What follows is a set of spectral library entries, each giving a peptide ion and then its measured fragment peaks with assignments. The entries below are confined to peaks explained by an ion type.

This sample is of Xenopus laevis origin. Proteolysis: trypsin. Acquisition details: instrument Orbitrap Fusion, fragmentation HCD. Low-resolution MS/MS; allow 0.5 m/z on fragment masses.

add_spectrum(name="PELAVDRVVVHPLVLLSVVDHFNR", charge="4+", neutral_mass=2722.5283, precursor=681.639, ions=[(157.1, 40, "y1-18"), (175.2, 25, "y1"), (199.2, 38, "a2"), (227.1, 60, "b2"), (340.1, 23, "b3"), (344.8, 42, "y5^2"), (436.3, 29, "y3"), (503.9, 84, "y13^3"), (573.2, 100, "y4"), (608.4, 70, "b11^2"), (688.2, 78, "y5"), (763.1, 96, "b14^2"), (787.3, 61, "y6"), (795.7, 57, "y21^3"), (819.7, 48, "b15^2"), (833.4, 49, "y22^3"), (876.3, 65, "b16^2 or y23^3"), (886.4, 39, "y7"), (973.4, 97, "y8"), (974.4, 40, "y8 iso1"), (1078.6, 65, "b10"), (1086.6, 50, "y9"), (1087.6, 29, "y9 iso1"), (1199.7, 29, "y10"), (1215.8, 33, "b11")])
Confidence: 99%

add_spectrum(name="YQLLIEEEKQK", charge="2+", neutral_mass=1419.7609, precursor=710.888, ions=[(129.1, 21, "y1-18"), (147.1, 13, "y1"), (258.1, 15, "y2-17"), (275.1, 27, "y2"), (292.1, 100, "b2"), (386.2, 5, "y3-17"), (388.1, 10, "b3-17"), (403.2, 20, "y3"), (405.2, 42, "b3"), (406.2, 10, "b3 iso1"), (501.1, 6, "b4-17"), (518.3, 15, "b4"), (532.3, 10, "y4"), (565.4, 15, "y9^2"), (620.4, 17, "y10-18^2"), (629.4, 14, "y10^2"), (661.4, 18, "y5"), (790.3, 39, "y6"), (791.3, 13, "y6 iso1"), (886.5, 5, "y7-17"), (903.4, 49, "y7"), (904.4, 23, "y7 iso1"), (998.5, 4, "y8-18"), (1016.5, 48, "y8"), (1017.5, 30, "y8 iso1"), (1112.5, 6, "y9-17"), (1129.6, 77, "y9"), (1130.6, 48, "y9 iso1"), (1274.7, 3, "b10")])
Confidence: 99%